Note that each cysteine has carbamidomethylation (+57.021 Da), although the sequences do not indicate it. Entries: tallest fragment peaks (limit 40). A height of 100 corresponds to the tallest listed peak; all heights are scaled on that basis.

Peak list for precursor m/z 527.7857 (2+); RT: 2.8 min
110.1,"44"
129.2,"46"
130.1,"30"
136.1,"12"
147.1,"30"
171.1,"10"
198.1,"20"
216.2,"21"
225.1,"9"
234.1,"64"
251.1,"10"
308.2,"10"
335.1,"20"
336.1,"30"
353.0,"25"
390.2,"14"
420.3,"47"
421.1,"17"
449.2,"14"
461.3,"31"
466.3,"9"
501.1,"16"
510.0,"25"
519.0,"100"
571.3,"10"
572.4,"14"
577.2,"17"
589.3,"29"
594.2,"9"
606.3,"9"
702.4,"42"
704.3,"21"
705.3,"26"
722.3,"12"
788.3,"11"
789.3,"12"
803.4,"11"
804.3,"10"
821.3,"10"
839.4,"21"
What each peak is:
* 110.1 = Imm-H
* 129.2 = y(1)-H2O
* 147.1 = y(1)
* 198.1 = b(2)-H2O
* 216.2 = b(2) or y(2)-H2O
* 234.1 = y(2)
* 335.1 = b(3)-H2O
* 336.1 = b(3)-NH3
* 353.0 = b(3)
* 390.2 = y(4)
* 420.3 = y(8)^2
* 449.2 = b(4)-NH3
* 461.3 = y(5)
* 466.3 = b(4)
* 519.0 = precursor-H2O^2
* 571.3 = y(6)-H2O
* 577.2 = b(5)-NH3
* 589.3 = y(6)
* 594.2 = b(5)
* 702.4 = y(7)
* 704.3 = b(7)-H2O
* 705.3 = b(7)-NH3
* 722.3 = b(7)
* 803.4 = b(8)-H2O
* 821.3 = b(8)
* 839.4 = y(8)
Peptide candidates:
1. QSHLQAGVSK (99%)
Chemical formula: C44H75N15O15
Calculated monoisotopic mass: 1053.5567 Da
Share of listed intensity explained: 79%
Cleavages seen: 8 of 9

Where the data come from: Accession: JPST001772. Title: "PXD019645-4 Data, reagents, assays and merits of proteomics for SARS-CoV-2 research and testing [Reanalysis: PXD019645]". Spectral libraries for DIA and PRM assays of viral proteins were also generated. Cell lysates digested, fractionated, analysed by LC-MS/MS on an Orbitrap Fusion Lumos. Enzyme used for proteolysis: trypsin. Acquisition instrument: Orbitrap Fusion Lumos. Fragment tolerance: 0.5 m/z.